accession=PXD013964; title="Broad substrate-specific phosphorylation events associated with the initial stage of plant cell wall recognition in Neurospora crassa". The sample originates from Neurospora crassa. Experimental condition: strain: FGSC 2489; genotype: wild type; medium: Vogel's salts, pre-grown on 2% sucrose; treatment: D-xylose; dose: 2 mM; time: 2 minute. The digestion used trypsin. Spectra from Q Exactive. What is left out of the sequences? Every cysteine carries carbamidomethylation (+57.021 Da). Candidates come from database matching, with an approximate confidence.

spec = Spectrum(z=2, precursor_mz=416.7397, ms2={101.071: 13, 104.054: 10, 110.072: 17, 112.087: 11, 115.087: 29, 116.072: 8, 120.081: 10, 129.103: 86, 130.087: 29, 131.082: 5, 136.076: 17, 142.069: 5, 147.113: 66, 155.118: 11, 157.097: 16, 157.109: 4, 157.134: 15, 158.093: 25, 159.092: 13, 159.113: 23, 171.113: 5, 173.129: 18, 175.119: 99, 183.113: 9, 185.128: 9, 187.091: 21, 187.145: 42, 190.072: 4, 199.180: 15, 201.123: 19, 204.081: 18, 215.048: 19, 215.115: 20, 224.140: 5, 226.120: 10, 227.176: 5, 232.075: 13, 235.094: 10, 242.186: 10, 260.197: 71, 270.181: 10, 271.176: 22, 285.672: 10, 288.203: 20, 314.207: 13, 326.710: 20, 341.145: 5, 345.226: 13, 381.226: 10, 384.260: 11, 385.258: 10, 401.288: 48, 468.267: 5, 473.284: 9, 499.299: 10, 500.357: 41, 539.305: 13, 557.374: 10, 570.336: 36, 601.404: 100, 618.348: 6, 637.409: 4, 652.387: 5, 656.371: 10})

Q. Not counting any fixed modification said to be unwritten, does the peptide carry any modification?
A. None.

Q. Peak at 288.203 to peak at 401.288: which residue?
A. The separation is 113.085, consistent with leucine or isoleucine (L/I) at residue mass 113.084.

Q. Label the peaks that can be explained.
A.
y1 175.119
y2 288.203
y3 401.288
y4 500.357
y5 601.404
b2 232.075
y1-H2O 157.109
y1-NH3 158.093
y2-NH3 271.176
y3-NH3 384.260
a2 204.081
int(TVL) 314.207
immonium R-NH3 112.087

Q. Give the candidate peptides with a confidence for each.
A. ACTVLLR
Chance of being right: 99%

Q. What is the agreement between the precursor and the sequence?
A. The error is +1.4 ppm relative to the theoretical m/z of 416.7391.

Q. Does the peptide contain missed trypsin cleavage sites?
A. Count: 0.

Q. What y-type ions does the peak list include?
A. y1, y2, y3, y4 and y5.